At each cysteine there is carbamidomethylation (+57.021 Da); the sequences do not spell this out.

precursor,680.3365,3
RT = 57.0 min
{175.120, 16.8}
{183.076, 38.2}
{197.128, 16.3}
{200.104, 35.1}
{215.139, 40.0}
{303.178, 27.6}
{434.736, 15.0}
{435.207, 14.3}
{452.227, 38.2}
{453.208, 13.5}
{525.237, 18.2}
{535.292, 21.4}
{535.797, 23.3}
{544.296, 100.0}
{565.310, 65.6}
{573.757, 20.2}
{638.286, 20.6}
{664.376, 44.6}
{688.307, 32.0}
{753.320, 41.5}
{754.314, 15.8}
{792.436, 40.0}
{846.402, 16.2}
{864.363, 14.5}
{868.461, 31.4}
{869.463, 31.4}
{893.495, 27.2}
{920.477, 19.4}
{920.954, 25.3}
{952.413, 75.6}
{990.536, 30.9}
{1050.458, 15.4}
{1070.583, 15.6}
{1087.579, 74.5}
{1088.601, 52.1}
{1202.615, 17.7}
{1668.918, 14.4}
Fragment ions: 175.12 (y1 +R), 452.23 (y3 +YN), 565.31 (y4 +L), 664.38 (y5 +V), 792.44 (y6 +Q), 893.50 (y7 +T), 990.54 (y8 +P), 1087.58 (y9 +P), 544.30 (y9(2+)), 1202.62 (y10 +D), 200.10 (b2 +AQ), 952.41 (b9), 525.24 (b10(2+) +P), 573.76 (b11(2+) +P), 688.31 (b13(2+) +TQ), 435.21 (y3-NH3), 1070.58 (y9-NH3), 535.29 (y9-H2O(2+)), 183.08 (b2-NH3), 535.80 (y9-H2O(2+)+i)
Putative IDs: {"AQDNISHADPPTQVLYNR": 0.99}
Modified residues: none
Chemical formula: C87H135N27O30
Calculated mass: 2037.9868 Da
Mass error: +0.4 ppm
Intensity explained: 65%
Backbone bonds with an ion: 10 of 17
Precursor neutral mass: 2037.988 Da
Order not fixed by the main ion series: A1-Q2, D3-A8, Y16-N17

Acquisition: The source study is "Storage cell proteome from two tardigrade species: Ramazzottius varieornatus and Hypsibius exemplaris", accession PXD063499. Organisms in this study: Ramazzottius varieornatus and Hypsibius exemplaris. Recorded for this sample: material: storage cells; treatment: starved 48 h. Proteolysis: trypsin. Setup: Orbitrap Exploris 480, HCD.